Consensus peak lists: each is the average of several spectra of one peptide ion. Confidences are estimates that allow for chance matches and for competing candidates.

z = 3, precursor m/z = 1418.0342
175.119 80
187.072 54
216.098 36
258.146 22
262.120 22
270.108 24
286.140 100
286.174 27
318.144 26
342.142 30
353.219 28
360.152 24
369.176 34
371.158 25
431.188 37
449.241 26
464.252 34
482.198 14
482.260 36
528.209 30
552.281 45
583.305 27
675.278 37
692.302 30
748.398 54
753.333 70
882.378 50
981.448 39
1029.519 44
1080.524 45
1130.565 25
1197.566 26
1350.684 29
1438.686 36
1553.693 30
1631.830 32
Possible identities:
1. SGSQANFAVYTALLEPGDTVLGMNLAHGGHLTHGSPVNFSGK [about even, 60%]
2. none of these [about even, 40%]
Fragment assignments: {"int(PGD)": 270.108, "int(TAL)": 286.174, "b4-H2O": 342.142, "b4": 360.152, "int(PGDT)": 371.158, "b5": 431.188, "int(YTAL)": 449.241, "b6-NH3": 528.209, "y5": 552.281, "int(PGDTVL)": 583.305, "b7-NH3": 675.278, "b7": 692.302, "y7": 748.398, "y10": 1029.519, "y11": 1130.565, "b12": 1197.566, "y27²⁺": 1350.684, "y16": 1631.830}

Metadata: The sample was sourced from Escherichia coli. Note that fragmentation was by HCD.